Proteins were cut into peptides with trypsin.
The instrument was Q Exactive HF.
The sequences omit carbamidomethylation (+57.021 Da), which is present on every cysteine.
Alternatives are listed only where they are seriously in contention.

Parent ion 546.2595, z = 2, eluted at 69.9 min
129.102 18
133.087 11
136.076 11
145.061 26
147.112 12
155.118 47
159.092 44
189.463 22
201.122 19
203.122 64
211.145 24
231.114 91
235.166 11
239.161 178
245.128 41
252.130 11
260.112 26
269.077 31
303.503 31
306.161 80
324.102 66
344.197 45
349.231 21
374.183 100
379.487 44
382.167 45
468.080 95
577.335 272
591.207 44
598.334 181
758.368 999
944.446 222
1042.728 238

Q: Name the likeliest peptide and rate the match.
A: FWCYFLR, 95%

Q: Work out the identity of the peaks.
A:
758.368	y5
944.446	y6
598.334	y4
306.161	a2
324.102	internal-CY
159.092	W immonium
136.076	Y immonium

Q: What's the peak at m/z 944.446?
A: Assignment for m/z 944.446: y6, i.e. the last 6 residues (WCYFLR), charge 1+.

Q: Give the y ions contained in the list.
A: y4, y5 and y6.

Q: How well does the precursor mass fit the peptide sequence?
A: -1.3 ppm, based on a calculated m/z of 546.2602.